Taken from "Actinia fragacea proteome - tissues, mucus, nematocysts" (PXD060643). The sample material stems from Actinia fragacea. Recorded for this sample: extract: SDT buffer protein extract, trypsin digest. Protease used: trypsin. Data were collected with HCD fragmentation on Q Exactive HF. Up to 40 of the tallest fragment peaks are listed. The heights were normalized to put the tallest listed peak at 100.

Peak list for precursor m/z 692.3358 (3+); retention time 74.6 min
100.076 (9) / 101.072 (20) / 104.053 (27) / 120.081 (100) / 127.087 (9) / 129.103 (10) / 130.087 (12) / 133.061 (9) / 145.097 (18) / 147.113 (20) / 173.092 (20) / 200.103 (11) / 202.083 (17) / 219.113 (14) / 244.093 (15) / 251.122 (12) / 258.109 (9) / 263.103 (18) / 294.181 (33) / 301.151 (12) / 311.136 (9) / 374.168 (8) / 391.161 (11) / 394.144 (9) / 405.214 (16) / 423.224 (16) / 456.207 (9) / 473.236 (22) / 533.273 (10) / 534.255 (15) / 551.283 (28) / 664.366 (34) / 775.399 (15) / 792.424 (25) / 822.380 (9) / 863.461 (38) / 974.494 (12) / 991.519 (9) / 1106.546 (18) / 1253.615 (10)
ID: ATSNVFAMFDQAQIQEFK (confidence 0.99)
Modified residues: none
Theoretical neutral mass: 2073.9830 Da
Share of listed intensity explained: 93%
Bond coverage: 13 of 17
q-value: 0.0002
Precursor neutral mass: 2073.986 Da
Residues whose order the peaks leave open: A1-T2, S3-N4, F6-M8
Fragment assignments: {"120.081": "immonium F", "863.461": "y7", "664.366": "y5", "294.181": "y2", "551.283": "y4", "104.053": "immonium M", "792.424": "y6", "473.236": "b5", "101.072": "immonium Q", "147.113": "y1", "173.092": "b2", "145.097": "a2", "1106.546": "y9", "263.103": "int(FD)", "202.083": "int(SN)", "423.224": "y3", "405.214": "y3-H2O", "534.255": "y4-NH3", "244.093": "int(DQ)", "775.399": "y6-NH3", "219.113": "int(FA)", "974.494": "y8-NH3", "301.151": "int(SNV)", "130.087": "y1-NH3", "200.103": "int(QA)", "391.161": "int(FDQ)", "533.273": "y4-H2O", "129.103": "y1-H2O", "1253.615": "y10", "456.207": "b5-NH3", "258.109": "int(QE)", "822.380": "b8", "991.519": "y8", "394.144": "int(MFD)", "374.168": "b4"}